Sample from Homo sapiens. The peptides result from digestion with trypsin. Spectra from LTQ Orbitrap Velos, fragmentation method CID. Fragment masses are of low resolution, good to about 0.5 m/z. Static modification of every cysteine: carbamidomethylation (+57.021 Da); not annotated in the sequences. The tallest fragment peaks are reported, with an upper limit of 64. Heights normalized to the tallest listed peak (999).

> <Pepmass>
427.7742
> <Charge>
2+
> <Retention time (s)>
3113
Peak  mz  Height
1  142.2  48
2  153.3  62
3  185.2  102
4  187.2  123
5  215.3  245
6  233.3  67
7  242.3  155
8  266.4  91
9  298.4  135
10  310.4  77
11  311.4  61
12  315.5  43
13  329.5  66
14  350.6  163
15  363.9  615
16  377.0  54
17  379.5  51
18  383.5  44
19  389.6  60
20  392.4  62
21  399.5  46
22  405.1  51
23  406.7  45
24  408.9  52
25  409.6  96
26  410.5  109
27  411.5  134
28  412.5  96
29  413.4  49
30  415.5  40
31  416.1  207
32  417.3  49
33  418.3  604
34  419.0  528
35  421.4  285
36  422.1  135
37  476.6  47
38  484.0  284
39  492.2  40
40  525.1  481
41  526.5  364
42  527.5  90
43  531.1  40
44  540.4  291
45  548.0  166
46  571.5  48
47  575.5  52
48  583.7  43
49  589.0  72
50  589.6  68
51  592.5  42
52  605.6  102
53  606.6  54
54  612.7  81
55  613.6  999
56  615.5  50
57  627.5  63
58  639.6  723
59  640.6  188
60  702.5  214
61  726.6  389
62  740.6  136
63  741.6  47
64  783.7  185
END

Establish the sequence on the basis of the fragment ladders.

Precursor m/z = 427.7742, charge = 2+, neutral mass = 853.534 Da.

Stepping through the y ions from the C-terminus, beginning from water plus a proton (19.018):
y(n) 153.3: +134.3 = unidentified residues
y(n) 266.4: +113.1 = L/I
y(n) 379.5: +113.1 = L/I
y(n) 526.5: +147.0 = F
y(n) 613.6: +87.1 = S
y(n) 726.6: +113.0 = L/I
y(n) 783.7: +57.1 = G
End of the y ladder to MH+: 70.8 = A

The b series is read from the N-terminus and starts from a proton (1.007):
b(n) 242.3: +241.3 = possibly K/Q + L/I
b(n) 329.5: +87.2 = S
b(n) 589.6: +260.1 = possibly E + M, or F + L/I, or L/I + M(+15.99), or P + Y
b(n) 702.5: +112.9 = L/I
What is left from the last b ion to MH+ less water: 134.0 = unidentified residues

So far the sequence reads AGLSFLL[134.3], with masses in place of the unread parts. Leu and Ile weigh the same, so both are written L.

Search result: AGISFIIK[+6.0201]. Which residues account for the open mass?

- K[+6.0201]: calculated 134.115, observed 134.3
Whole peptide: calculated 853.537 Da, measured 853.534.

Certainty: 99%
Fragment matches:
y1 +K[+6.0201]: 153.3
y2 +I: 266.4
y3 +I: 379.5
y4 +F: 526.5
y5 +S: 613.6
y6 +I: 726.6
y6++: 363.9
y7 +G: 783.7
y7++: 392.4
b3 +AGI: 242.3
b4 +S: 329.5
b6 +FI: 589.6
b7 +I: 702.5
b6-H2O: 571.5
precursor-H2O++: 418.3
y4 M+1: 527.5